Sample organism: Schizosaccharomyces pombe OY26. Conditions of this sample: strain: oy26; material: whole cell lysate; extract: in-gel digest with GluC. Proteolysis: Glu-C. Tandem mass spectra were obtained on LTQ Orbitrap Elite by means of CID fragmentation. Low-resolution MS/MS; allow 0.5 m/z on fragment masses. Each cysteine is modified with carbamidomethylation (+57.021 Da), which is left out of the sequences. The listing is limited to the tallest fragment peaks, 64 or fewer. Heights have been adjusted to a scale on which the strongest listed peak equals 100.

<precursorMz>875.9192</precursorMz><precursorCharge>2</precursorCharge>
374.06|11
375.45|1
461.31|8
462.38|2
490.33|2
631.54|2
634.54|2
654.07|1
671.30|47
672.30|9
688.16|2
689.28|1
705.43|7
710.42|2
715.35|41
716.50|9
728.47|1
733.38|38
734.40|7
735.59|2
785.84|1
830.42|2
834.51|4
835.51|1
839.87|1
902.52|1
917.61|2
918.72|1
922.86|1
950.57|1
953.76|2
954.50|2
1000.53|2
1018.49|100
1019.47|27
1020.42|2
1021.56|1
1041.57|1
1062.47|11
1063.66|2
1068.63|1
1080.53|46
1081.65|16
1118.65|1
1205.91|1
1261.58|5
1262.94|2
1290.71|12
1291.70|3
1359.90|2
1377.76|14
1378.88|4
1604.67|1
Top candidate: YGLGVGWPSYPISPEE, probable, 90%
PTMs: none; Formula: C83H115N17O25; Calculated monoisotopic mass: 1749.8250 Da; Error: -0.7 ppm; Share of listed intensity explained: 92%; Protein match: Adenosine 5'-monophosphoramidase hnt1 (hnt1, O94586); Organism: Schizosaccharomyces pombe; Neutral mass: 1749.824 Da; Order not shown by the fragments: Y1-V5, G6-W7, P11-I12, P14-E16
Matched peaks:
ion	m/z
y3	374.06
y4	461.31
y6	671.30
y7	834.51
y9	1018.49
y11	1261.58
b5	490.33
b7	733.38
b8	830.42
b9	917.61
b10	1080.53
b12	1290.71
b13	1377.76
y9-18	1000.53
b7-18	715.35
b10-18	1062.47
b13-18	1359.90
a7	705.43
y6 13C	672.30
b7-18 13C	716.50
b7 13C	734.40
y7 13C	835.51
b9 13C	918.72
y9 13C	1019.47
b10-18 13C	1063.66
b10 13C	1081.65
b12 13C	1291.70
b13 13C	1378.88